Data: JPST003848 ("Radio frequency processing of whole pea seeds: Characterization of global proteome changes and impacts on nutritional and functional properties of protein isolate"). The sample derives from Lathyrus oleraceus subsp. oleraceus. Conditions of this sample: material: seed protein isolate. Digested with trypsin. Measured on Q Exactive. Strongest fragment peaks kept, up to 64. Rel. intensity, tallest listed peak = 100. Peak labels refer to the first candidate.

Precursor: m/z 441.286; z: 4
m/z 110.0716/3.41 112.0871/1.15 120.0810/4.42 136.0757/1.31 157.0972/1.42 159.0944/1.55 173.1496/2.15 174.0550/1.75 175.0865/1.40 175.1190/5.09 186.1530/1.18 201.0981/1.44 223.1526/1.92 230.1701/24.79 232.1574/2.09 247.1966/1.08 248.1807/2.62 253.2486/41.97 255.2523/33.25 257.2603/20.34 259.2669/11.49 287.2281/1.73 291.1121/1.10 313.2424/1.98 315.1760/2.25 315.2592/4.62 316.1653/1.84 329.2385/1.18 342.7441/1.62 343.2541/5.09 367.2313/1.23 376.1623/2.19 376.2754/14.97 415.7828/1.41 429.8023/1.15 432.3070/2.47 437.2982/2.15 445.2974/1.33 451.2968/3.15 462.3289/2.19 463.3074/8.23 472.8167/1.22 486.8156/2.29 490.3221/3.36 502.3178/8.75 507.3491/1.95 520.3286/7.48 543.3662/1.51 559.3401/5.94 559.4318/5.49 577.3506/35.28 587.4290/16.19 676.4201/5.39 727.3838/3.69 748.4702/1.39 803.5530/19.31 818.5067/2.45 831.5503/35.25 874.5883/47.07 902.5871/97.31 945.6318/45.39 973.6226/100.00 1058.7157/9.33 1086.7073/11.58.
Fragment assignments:
- 376.2754: y1
- 463.3074: y2
- 232.1574: y2 2+
- 520.3286: y3
- 577.3506: y4
- 676.4201: y5
- 587.4290: b1
- 342.7441: b2 2+
- 831.5503: b3
- 902.5871: b4
- 973.6226: b5
- 1086.7073: b6
- 445.2974: y2-H2O
- 223.1526: y2-H2O 2+
- 502.3178: y3-H2O
- 559.3401: y4-H2O
- 559.4318: a1
- 803.5530: a3
- 874.5883: a4
- 945.6318: a5
- 1058.7157: a6
- 157.0972: internal VG
- 316.1653: internal PFA
- 120.0810: imm F
- 230.1701: cleaved tag
Peptide: (tmt)-K(tmt)PFAAIVGGSK(tmt)
Confidence in the match: 99%
Elemental formula: C74[13C]12H143N16[15N]3O19
Matched intensity: 74%
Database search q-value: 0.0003
Source protein: Phosphoglycerate kinase (KIW84_010284, A0A9D5BBA5)
Protein's organism: Pisum sativum
Residues whose order the peaks leave open: none